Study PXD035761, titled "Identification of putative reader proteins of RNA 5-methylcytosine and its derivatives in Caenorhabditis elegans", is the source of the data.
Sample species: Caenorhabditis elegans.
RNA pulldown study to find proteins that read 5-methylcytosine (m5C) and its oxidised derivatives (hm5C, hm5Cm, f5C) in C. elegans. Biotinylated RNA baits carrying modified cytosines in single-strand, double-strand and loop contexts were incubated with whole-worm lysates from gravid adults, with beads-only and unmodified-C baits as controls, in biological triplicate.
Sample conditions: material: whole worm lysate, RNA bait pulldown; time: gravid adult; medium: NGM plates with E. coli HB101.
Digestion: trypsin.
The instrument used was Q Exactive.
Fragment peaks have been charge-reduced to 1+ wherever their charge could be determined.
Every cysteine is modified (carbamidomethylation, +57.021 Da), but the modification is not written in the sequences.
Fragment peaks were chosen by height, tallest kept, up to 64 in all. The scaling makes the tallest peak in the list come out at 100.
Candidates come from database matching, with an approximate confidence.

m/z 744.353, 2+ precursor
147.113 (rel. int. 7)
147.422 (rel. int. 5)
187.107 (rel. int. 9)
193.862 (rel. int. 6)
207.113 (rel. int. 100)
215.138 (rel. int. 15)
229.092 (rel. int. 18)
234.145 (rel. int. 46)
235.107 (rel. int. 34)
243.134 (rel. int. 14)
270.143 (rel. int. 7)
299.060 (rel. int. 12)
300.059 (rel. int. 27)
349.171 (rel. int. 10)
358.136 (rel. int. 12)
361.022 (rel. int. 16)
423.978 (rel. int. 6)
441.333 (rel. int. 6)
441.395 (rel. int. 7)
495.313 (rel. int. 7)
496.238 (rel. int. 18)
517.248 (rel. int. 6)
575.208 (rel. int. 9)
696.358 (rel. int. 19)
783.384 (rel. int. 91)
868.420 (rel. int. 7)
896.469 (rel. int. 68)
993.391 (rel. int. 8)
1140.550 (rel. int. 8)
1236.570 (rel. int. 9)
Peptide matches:
1. SFNNELSSLFDSK [0.99]
Mods: none
Calculated monoisotopic mass: 1486.6940 Da
Intensity explained: 76%
Bonds covered: 8 of 12
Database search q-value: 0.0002
Protein match: CID domain-containing protein (nrd-1, O01864)
Order not fixed by the main ion series: S1-F2, N3-E5, S8-L9
Peak labels: y1 at 147.113, a2 at 207.113, internal EL-CO at 215.138, internal NN at 229.092, y2 at 234.145, b2 at 235.107, internal EL at 243.134, y3 at 349.171, internal NNE at 358.136, y4 at 496.238, b5-NH3 at 575.208, y6 at 696.358, y7 at 783.384, y8 at 896.469